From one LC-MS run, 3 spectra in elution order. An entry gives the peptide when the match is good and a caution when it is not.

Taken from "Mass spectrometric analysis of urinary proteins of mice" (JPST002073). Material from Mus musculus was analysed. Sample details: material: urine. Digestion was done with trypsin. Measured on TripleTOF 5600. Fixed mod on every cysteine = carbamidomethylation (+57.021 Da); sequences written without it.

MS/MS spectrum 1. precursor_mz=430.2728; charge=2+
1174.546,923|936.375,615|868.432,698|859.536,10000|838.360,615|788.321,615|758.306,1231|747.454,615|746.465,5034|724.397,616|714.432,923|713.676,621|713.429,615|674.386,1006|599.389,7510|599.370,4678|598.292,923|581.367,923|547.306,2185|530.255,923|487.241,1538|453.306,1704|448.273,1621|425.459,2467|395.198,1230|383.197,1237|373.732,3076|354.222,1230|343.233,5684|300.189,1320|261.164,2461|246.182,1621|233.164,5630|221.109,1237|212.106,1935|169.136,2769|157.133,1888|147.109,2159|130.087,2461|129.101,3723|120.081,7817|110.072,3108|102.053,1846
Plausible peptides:
1. LFGAKPVK [likely]
Fragment assignments: {"imm(F)": 120.081, "y1-NH3": 130.087, "a2": 233.164, "y2": 246.182, "b2": 261.164, "y3": 343.233, "y7 2+": 373.732, "y6": 599.389, "b7": 713.429, "y7": 746.465, "prec": 859.536}

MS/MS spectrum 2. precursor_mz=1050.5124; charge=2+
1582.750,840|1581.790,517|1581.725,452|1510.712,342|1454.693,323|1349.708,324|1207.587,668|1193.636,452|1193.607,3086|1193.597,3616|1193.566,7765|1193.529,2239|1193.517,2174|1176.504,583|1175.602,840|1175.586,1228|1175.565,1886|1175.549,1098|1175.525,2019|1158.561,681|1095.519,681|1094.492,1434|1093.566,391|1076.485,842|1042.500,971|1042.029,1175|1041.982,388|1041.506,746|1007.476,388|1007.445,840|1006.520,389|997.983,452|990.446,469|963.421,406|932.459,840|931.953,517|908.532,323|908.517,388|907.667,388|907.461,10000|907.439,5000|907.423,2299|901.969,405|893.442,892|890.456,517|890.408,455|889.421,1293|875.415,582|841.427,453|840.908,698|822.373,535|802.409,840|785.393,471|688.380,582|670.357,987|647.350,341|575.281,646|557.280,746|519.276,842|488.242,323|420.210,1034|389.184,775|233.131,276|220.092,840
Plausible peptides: no reliable match

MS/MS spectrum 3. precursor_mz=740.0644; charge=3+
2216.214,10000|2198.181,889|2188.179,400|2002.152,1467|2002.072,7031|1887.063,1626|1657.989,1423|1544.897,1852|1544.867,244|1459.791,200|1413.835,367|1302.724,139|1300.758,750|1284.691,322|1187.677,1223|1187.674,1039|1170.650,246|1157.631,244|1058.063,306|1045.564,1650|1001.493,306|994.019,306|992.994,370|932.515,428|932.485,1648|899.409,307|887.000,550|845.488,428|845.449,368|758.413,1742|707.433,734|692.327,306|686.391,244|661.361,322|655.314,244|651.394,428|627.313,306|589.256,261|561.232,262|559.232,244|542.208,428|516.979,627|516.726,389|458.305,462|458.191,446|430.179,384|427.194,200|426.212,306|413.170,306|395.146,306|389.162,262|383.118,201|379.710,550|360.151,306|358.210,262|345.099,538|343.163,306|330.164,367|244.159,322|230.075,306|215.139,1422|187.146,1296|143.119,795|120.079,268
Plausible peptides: no peptide assigned